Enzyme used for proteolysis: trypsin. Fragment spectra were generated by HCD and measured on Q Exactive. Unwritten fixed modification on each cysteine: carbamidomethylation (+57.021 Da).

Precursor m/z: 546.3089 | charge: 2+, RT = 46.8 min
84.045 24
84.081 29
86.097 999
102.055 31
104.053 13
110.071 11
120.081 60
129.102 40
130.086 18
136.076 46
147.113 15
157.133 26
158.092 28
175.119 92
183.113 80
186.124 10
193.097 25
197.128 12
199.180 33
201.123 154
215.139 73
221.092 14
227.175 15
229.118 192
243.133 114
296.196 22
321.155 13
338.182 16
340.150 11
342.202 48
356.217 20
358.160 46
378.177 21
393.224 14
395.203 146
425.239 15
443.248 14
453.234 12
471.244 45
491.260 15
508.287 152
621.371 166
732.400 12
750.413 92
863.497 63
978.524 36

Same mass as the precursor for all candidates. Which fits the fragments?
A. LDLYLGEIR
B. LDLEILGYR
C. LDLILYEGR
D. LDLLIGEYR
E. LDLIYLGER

B, that is, LDLEILGYR. Matched ions (b and y): 6 for A, 11 for B, 6 for C, 7 for D and 6 for E.

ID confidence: confident
Matched peaks:
ion	m/z
immonium E-H2O	84.05
immonium L/I	86.10
immonium E	102.06
immonium Y	136.08
y1-NH3	158.09
y1	175.12
internal-GY-CO	193.10
internal-IL-CO	199.18
a2	201.12
internal-LE-CO	215.14
internal-GY	221.09
internal-IL	227.18
b2	229.12
internal-LE	243.13
y2-NH3	321.16
y2	338.18
internal-DLE-H2O	340.15
b3	342.20
internal-LEI	356.22
internal-DLE	358.16
y3-NH3	378.18
y3	395.20
a4	443.25
b4-H2O	453.23
b4	471.24
y4-NH3	491.26
y4	508.29
y5	621.37
y6-H2O	732.40
y6	750.41
y7	863.50
y8	978.52